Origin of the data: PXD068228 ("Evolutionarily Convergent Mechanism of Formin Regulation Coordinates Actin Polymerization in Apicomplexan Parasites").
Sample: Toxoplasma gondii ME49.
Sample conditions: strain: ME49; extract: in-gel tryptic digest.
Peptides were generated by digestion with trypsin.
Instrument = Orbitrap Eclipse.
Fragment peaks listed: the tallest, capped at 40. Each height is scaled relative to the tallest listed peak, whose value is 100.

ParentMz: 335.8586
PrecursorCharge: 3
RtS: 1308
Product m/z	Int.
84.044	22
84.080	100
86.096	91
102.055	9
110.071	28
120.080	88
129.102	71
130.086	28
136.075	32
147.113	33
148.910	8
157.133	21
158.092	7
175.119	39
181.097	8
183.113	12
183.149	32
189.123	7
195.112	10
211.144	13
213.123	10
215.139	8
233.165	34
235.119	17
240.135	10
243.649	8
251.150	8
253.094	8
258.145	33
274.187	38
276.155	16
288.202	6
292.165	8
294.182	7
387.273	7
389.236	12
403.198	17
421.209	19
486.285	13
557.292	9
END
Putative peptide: KYEVPIEK
Confidence: 0.99
Formula: C47H76N10O14; Calculated mass: 1004.5542 Da; Precursor mass error: -0.3 ppm; Share of listed intensity explained: 53%; Protein's organism: Toxoplasma gondii; Measured neutral mass: 1004.554 Da
Annotation:
imm K-NH3: 84.080
imm L/I: 86.096
y1-H2O: 129.102
y1: 147.113
y2-H2O: 258.145
imm Y: 136.075
y1-NH3: 130.086
imm E-H2O: 84.044
b3: 421.209
b3-H2O: 403.198
y2: 276.155
y3: 389.236
imm E: 102.055
y4²⁺: 243.649
b2: 292.165